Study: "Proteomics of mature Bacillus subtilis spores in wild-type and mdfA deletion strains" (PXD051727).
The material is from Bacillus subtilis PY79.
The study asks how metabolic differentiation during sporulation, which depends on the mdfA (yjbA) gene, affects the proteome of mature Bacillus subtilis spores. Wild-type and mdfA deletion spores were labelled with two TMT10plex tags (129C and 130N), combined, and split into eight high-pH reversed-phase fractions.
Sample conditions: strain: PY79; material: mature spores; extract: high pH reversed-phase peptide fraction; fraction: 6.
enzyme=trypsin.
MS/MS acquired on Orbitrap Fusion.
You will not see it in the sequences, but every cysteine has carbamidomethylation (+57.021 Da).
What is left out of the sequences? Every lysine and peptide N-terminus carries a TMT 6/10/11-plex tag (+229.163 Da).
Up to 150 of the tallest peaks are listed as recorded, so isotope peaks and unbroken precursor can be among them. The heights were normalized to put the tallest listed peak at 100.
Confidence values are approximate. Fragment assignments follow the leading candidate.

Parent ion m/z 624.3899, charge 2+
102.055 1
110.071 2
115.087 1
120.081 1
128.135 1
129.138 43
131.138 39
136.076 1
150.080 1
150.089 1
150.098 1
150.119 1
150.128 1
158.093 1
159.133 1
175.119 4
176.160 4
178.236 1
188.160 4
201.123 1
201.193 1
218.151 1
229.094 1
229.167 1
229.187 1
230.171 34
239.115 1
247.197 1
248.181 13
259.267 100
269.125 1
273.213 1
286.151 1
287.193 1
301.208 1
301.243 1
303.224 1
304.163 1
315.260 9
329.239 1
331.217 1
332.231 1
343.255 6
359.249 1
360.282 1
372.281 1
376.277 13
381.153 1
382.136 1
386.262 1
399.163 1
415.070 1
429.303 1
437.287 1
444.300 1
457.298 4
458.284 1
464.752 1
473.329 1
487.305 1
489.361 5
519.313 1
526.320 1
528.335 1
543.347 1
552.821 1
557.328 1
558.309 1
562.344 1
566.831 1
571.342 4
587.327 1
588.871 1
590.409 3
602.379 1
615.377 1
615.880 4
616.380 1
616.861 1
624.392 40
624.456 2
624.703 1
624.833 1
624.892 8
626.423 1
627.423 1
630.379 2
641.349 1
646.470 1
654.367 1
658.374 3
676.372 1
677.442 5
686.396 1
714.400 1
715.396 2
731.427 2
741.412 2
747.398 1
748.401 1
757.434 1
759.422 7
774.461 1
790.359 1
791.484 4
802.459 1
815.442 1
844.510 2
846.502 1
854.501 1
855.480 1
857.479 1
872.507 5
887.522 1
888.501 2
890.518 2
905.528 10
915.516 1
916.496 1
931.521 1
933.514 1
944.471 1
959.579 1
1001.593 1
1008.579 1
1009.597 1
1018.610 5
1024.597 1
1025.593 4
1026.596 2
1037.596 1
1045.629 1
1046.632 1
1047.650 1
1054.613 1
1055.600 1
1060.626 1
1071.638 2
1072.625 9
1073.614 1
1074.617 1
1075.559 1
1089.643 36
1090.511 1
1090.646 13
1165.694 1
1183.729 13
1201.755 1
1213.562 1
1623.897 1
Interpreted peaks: 129.138 -> reporter; 624.392 -> precursor^2; 131.138 -> reporter; 230.171 -> whole tag; 376.277 -> y1; 905.528 -> y6; 315.260 -> a1; 759.422 -> b5; 343.255 -> b1; 489.361 -> y2; 872.507 -> b6; 677.442 -> y4; 571.342 -> b3; 615.880 -> precursor-17^2; 791.484 -> y5; 457.298 -> b2; 658.374 -> b4; 590.409 -> y3; 888.501 -> y6-17; 630.379 -> a4; 731.427 -> a5; 741.412 -> b5-18; 844.510 -> a6; 543.347 -> a3; 616.380 -> precursor-17^2+i; 429.303 -> a2; 854.501 -> b6-18; 774.461 -> y5-17; 128.135 -> reporter; 887.522 -> y6-18; 855.480 -> b6-17; 359.249 -> y1-17; 641.349 -> b4-17
Candidates: {"INNSTIK": 0.99}
PTMs: only the fixed ones | Molecular formula: C49[13C]8H100N12[15N]2O16 | Theoretical neutral mass: 1246.7651 Da | Precursor error: +0.1 ppm | Bond coverage: 6 of 6 | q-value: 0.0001 | Protein match: Ribose-phosphate pyrophosphokinase (prs, P14193) | Protein's organism: Bacillus subtilis | Precursor neutral mass: 1246.765 Da | Order not fixed by the main ion series: none